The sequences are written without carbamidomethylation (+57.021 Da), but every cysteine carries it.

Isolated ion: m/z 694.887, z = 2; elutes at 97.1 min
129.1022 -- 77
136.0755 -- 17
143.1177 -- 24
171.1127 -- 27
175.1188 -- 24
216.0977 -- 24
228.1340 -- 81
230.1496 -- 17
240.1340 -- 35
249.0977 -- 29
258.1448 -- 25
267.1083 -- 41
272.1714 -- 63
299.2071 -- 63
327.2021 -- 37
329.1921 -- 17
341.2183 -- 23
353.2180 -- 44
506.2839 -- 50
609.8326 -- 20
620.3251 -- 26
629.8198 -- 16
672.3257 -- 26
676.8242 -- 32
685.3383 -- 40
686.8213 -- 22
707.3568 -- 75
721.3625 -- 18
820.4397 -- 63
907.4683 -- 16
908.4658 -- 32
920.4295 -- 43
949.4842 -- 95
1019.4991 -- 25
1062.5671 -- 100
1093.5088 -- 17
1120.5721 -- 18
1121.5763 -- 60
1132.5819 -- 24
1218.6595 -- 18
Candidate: VAGVLEISNPHPR
Match probability: 99%
Alternatives: none
PTMs: none
Monoisotopic mass: 1387.7572 Da
Share of listed intensity explained: 52%
Bonds covered: 10 of 12
Measured neutral mass: 1387.759 Da
Peaks accounted for:
  143.1177 a2+
  171.1127 b2+
  175.1188 y1+
  228.1340 b3+
  272.1714 y2+
  299.2071 a4+
  327.2021 b4+
  341.2183 int. AGVL
  506.2839 y4+
  609.8326 y11++
  620.3251 y5+
  707.3568 y6+
  820.4397 y7+
  949.4842 y8+
  1062.5671 y9+
  1218.6595 y11+

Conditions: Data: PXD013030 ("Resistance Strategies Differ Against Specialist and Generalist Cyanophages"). The study examines how naturally resistant marine Synechococcus cyanobacteria resist infection by specialist and generalist cyanophages, and whether resistance acts outside the cell (blocking entry) or inside it (arrest during infection). Proteomics was run on cyanobacterial cultures infected with cyanophages, plus an uninfected culture. The sample: organism: Synechococcus; treatment: cyanophage infection. Digestion protease: trypsin. Recorded with HCD fragmentation (instrument: Q Exactive).